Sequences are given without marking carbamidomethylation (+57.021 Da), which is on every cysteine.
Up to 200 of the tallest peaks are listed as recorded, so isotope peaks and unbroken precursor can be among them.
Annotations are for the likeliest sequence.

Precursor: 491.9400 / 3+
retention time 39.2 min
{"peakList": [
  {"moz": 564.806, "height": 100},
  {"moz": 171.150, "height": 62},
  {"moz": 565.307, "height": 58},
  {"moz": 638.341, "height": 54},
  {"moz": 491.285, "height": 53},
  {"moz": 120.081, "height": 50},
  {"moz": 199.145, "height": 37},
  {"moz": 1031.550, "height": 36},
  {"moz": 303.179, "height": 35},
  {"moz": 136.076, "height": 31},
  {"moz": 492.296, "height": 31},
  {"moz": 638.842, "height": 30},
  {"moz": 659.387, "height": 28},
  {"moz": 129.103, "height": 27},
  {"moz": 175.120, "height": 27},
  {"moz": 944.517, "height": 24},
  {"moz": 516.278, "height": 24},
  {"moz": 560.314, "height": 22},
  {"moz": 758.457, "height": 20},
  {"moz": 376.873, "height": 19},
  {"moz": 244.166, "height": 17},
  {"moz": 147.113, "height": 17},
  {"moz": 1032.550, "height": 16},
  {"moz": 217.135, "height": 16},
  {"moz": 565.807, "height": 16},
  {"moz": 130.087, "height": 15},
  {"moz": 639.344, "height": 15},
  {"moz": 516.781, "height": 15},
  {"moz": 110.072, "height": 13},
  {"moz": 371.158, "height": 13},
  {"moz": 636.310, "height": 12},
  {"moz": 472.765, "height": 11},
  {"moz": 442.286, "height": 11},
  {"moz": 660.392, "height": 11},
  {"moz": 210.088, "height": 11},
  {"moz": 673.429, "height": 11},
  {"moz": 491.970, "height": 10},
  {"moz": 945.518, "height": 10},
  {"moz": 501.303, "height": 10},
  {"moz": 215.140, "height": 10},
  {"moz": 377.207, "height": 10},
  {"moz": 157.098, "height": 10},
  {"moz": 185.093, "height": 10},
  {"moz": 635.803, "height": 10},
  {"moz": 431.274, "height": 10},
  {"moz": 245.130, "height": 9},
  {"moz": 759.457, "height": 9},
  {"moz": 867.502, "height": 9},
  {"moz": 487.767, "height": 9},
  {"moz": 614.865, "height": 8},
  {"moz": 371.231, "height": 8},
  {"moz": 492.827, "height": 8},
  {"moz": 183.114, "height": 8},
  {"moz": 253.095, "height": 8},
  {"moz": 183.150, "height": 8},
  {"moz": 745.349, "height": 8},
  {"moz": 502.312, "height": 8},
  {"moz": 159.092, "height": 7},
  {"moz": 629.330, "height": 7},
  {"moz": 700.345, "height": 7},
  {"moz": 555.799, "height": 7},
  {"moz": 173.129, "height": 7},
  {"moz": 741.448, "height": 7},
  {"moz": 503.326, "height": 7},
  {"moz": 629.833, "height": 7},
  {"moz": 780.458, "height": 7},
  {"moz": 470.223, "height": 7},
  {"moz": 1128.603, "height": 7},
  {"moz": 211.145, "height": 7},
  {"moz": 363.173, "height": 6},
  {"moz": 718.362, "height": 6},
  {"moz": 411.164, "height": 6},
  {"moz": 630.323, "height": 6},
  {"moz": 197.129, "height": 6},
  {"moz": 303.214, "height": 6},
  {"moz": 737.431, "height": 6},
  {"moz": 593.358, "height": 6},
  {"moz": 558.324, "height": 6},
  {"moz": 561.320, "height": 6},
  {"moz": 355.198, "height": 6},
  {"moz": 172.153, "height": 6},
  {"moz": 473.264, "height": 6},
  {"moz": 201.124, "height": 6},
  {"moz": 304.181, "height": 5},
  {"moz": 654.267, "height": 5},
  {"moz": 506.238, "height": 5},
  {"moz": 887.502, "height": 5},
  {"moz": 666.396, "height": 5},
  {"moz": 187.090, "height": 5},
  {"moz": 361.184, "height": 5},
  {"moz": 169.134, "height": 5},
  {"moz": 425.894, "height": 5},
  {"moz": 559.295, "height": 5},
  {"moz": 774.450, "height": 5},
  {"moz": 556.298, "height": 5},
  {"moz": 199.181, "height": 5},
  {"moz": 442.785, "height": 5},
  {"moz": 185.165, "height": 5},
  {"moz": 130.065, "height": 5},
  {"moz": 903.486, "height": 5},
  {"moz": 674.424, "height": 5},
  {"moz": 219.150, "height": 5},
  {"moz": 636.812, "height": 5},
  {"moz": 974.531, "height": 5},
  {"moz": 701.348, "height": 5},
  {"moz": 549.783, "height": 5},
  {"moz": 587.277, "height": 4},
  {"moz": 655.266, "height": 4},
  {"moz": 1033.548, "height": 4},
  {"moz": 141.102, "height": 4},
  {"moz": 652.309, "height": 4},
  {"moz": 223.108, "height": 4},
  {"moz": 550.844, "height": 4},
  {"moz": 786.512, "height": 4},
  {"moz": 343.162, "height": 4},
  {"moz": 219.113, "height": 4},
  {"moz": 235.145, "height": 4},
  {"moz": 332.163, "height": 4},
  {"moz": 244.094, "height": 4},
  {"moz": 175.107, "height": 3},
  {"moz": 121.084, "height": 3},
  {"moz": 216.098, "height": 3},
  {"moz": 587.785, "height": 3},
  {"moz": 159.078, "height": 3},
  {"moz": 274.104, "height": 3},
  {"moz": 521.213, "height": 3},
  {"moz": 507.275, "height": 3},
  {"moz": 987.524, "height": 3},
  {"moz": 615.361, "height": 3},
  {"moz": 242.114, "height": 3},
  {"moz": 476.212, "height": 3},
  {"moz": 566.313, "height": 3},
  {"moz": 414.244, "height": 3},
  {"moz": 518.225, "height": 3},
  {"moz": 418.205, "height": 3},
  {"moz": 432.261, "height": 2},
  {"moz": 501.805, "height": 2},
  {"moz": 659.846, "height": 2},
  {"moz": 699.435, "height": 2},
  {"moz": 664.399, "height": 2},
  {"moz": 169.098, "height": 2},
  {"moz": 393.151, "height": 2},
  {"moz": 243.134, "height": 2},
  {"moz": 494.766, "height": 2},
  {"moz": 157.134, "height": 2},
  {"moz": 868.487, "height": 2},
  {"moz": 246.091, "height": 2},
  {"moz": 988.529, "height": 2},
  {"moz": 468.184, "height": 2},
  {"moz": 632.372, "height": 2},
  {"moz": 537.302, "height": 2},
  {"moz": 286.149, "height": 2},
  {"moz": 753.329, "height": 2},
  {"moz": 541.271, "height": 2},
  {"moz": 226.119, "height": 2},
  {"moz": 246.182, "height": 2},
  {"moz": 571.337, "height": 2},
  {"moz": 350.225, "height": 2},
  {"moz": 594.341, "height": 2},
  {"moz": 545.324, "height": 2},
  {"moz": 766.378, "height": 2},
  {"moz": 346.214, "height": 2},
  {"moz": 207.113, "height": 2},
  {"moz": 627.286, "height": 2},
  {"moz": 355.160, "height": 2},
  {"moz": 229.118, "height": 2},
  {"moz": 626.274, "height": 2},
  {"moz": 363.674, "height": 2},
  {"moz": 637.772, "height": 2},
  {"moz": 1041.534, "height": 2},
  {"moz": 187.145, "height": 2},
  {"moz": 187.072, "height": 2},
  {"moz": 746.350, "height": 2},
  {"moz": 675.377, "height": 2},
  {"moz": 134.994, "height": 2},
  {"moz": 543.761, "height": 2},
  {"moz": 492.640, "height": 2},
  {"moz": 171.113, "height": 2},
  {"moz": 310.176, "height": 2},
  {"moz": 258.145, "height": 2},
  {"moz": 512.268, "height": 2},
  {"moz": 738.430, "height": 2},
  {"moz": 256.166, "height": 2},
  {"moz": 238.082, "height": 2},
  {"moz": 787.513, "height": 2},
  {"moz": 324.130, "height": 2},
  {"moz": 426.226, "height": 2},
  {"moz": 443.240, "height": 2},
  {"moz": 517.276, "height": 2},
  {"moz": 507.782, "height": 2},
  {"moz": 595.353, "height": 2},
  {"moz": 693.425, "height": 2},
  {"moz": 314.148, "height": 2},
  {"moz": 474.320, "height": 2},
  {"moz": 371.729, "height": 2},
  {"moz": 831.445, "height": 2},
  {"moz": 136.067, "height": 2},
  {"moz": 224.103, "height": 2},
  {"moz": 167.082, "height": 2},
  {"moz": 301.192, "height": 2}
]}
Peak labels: {"564.806": "y10^2", "171.150": "a2", "565.307": "y10^2 13C", "638.341": "y11^2", "120.081": "imm. F", "199.145": "b2", "1031.550": "y9", "638.842": "y11^2 13C", "659.387": "y5", "175.120": "y1", "944.517": "y8", "516.278": "y9^2", "560.314": "y4", "758.457": "y6", "376.873": "y10^3", "1032.550": "y9 13C", "217.135": "int(FP-CO)", "565.807": "y10^2 13C2", "639.344": "y11^2 13C2", "516.781": "y9^2 13C", "371.158": "int(PSGE)", "472.765": "y8^2", "660.392": "y5 13C", "945.518": "y8 13C", "377.207": "y10^3 13C", "157.098": "int(PS-CO)", "185.093": "int(PS)", "431.274": "y3", "245.130": "int(FP)", "759.457": "y6 13C", "629.330": "y11-H2O^2", "555.799": "y10-H2O^2", "629.833": "y11-H2O^2 13C", "470.223": "int(PSGEV)", "1128.603": "y10", "303.214": "y2", "561.320": "y4 13C", "172.153": "a2 13C", "473.264": "y8^2 13C", "201.124": "int(EV-CO)", "887.502": "y7", "425.894": "y11^3", "556.298": "y10-H2O^2 13C", "1033.548": "y9 13C2", "332.163": "int(FPS)", "121.084": "imm. F 13C", "159.078": "int(GE-CO)", "274.104": "int(SGE)", "507.275": "y9-H2O^2", "242.114": "int(PSG)", "566.313": "y10^2 13C3", "414.244": "y3-NH3", "346.214": "b3", "229.118": "int(EV)", "187.072": "int(GE)", "426.226": "y11^3 13C", "224.103": "int(PSG-H2O)", "167.082": "int(PS-H2O)"}
Best hit: VVFPSGEVVEQKR (99%)
Modifications: none | Error: -0.4 ppm | From protein: rRNA methyltransferase 3, mitochondrial (MRM3, Q9HC36) | Species: Homo sapiens | Measured neutral mass: 1472.798 Da | Stretches of unproven order: none

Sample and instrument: Species sampled: Homo sapiens. The digestion used trypsin. Ions fragmented via HCD.